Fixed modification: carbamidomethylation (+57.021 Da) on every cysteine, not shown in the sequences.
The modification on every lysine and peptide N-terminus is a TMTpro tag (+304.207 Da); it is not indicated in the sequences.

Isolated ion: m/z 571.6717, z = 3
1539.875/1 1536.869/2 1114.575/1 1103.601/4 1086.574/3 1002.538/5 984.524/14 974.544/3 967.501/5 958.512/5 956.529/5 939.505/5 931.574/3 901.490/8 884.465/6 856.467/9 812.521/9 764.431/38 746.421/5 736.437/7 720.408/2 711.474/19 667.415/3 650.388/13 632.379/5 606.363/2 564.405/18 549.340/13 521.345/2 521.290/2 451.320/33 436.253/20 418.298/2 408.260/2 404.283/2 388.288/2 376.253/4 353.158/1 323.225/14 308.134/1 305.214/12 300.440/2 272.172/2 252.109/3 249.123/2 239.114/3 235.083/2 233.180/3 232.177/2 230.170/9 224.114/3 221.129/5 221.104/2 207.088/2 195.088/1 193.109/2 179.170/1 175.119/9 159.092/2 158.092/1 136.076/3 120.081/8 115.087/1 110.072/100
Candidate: MLTNHTFIK (high)
Calculated monoisotopic mass: 1711.9940 Da | Error: -0.5 ppm | Cleavages seen: 8 of 8 | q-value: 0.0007 | From protein: Dual specificity mitogen-activated protein kinase kinase 2 (MAP2K2, P36507) | Taxon: Homo sapiens
Assignments:
1539.875/1 [?] 1536.869/2 [?] 1114.575/1 [?] 1103.601/4 [?] 1086.574/3 [?] 1002.538/5 [b6] 984.524/14 [b6-H2O] 974.544/3 [a6] 967.501/5 [?] 958.512/5 [?] 956.529/5 [?] 939.505/5 [?] 931.574/3 [y5-H2O] 901.490/8 [b5] 884.465/6 [b5-NH3] 856.467/9 [?] 812.521/9 [y4] 764.431/38 [b4] 746.421/5 [b4-H2O] 736.437/7 [a4] 720.408/2 [?] 711.474/19 [y3] 667.415/3 [?] 650.388/13 [b3] 632.379/5 [b3-H2O] 606.363/2 [?] 564.405/18 [y2] 549.340/13 [b2] 521.345/2 [a2] 521.290/2 [?] 451.320/33 [y1] 436.253/20 [b1] 418.298/2 [?] 408.260/2 [a1] 404.283/2 [?] 388.288/2 [?] 376.253/4 [?] 353.158/1 [internal TNH] 323.225/14 [?] 308.134/1 [?] 305.214/12 [cleaved tag] 300.440/2 [?] 272.172/2 [?] 252.109/3 [internal NH] 249.123/2 [internal TF] 239.114/3 [internal HT] 235.083/2 [?] 233.180/3 [?] 232.177/2 [?] 230.170/9 [?] 224.114/3 [internal NH-CO] 221.129/5 [internal TF-CO] 221.104/2 [internal HT-H2O] 207.088/2 [?] 195.088/1 [?] 193.109/2 [?] 179.170/1 [?] 175.119/9 [?] 159.092/2 [?] 158.092/1 [?] 136.076/3 [?] 120.081/8 [imm. F] 115.087/1 [?] 110.072/100 [imm. H]

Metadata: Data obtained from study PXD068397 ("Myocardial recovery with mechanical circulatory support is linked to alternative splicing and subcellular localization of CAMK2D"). The sample was obtained from Homo sapiens. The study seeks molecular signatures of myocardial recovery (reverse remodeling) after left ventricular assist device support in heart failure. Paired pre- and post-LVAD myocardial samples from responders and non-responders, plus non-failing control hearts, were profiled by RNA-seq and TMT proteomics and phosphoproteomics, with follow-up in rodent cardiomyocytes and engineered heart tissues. The peptides result from digestion with trypsin. Source instrument: Q Exactive HF-X. Charge deconvolution was applied to those fragments whose charge was readable.